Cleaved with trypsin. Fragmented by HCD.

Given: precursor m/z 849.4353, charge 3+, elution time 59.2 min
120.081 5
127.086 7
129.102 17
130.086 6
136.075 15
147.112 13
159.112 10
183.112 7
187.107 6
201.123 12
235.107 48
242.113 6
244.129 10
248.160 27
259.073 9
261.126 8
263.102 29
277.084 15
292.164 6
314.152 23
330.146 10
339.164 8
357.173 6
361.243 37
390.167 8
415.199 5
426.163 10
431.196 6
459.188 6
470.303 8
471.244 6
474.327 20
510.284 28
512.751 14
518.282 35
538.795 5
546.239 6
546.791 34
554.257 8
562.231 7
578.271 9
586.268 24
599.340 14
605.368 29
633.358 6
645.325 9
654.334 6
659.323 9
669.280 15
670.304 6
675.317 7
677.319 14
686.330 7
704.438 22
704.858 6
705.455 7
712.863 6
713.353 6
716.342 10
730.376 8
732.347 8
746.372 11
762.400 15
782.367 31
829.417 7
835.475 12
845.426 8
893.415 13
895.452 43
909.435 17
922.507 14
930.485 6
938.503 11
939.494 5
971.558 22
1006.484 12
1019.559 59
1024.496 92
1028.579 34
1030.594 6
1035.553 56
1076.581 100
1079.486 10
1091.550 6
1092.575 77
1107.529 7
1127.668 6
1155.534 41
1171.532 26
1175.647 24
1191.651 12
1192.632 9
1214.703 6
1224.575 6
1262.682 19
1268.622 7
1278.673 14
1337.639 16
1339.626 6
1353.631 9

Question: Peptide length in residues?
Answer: Peptide length = 22 residues.

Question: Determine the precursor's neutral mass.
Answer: 2545.284 Da, where the mass equals 3 times (m/z − 1.00728).

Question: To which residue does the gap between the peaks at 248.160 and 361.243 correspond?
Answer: The spacing of 113.083 matches leucine or isoleucine (L/I), whose residue mass is 113.084.

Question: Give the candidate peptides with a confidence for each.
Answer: DFYKDLLEM[Oxidation]LSVGPSMVMILTK (90%); alternatively DFYKDLLEMLSVGPSM[Oxidation]VMILTK (5%)

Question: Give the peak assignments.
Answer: Imm-F 120.081, y1-H2O 129.102, y1-NH3 130.086, Imm-Y 136.075, y1 147.112, internal-SV-CO 159.112, internal-LS-H2O 183.112, internal-SV 187.107, internal-LS 201.123, a2 235.107, internal-GPS 242.113, internal-KD 244.129, y2 248.160, internal-EM[Oxidation]-H2O 259.073, internal-M[Oxidation]L 261.126, b2 263.102, internal-EM[Oxidation] 277.084, internal-YK 292.164, y3 361.243, internal-LEM[Oxidation] 390.167, internal-PSMV 415.199, b3 426.163, internal-DLLE 471.244, y4 474.327, y9++ 510.284, b8++ 512.751, y10++ 538.795, internal-PSMVM 546.239, b4 554.257, b9++ 586.268, y5 605.368, internal-PSMVMI 659.323, b5 669.280, b11-H2O++ 677.319, b11++ 686.330, y6 704.438, b6 782.367, y7 835.475, b7 895.452, y8 922.507, b8-H2O 1006.484, y9 1019.559, b8 1024.496, y10 1076.581, b9-CH4SO 1107.529, b9 1171.532, y11 1175.647, y12 1262.682, b11-H2O 1353.631

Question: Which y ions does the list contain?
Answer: y1, y2, y3, y4, y5, y6, y7, y8, y9, y10, y11 and y12.

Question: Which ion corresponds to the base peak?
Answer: m/z 1076.581 is identified as y10, representing the last 10 residues (GPSMVMILTK), charge 1+.

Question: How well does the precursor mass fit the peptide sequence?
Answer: Since the calculated m/z is 849.4367, the error works out to -1.6 ppm.